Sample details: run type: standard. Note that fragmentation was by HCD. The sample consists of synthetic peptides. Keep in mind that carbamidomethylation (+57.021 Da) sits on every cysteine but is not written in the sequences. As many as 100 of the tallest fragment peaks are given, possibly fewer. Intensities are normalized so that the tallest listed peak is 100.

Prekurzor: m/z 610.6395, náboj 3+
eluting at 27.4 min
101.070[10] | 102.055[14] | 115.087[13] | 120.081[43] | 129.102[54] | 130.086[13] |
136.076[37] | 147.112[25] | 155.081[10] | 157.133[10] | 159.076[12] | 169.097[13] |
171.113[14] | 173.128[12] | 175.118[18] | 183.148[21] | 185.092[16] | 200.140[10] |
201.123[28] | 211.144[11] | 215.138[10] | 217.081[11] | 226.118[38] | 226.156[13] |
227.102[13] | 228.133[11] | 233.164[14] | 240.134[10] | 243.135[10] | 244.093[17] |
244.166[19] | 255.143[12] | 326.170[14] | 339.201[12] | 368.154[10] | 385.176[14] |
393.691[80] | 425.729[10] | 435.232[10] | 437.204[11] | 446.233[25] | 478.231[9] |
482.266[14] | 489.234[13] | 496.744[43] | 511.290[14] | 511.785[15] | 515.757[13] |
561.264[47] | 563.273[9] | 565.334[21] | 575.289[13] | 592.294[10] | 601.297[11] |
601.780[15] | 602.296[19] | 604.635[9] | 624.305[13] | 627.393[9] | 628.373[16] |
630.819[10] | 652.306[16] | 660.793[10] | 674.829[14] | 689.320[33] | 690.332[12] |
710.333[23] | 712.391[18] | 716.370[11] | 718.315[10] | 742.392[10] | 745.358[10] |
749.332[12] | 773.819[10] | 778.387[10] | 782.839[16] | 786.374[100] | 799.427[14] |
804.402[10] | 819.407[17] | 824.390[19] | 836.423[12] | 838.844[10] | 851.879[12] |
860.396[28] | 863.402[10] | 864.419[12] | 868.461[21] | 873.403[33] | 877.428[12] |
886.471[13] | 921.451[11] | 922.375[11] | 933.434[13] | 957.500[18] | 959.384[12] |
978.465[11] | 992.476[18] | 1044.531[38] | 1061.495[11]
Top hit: PEKPLFSSASPQDSSPR (near certain)
Precursor error: +0.6 ppm; Intensity explained: 35%; Observed mass: 1828.897 Da; Stretches of unproven order: P1-E2, K3-L5, S14-P16
Annotation:
imm(Q)	101.070
imm(E)	102.055
imm(F)	120.081
b3-H2O++	169.097
y1	175.118
b2	227.102
y2-NH3	255.143
y7-NH3++	385.176
y7++	393.691
y8++	437.204
y4	446.233
y5	561.264
b5	565.334
p-H2O+++	604.635
y6	689.320
b6	712.391
y7	786.374
b7	799.427
b8-H2O	868.461
y8	873.403
b8	886.471
b9	957.500
b10	1044.531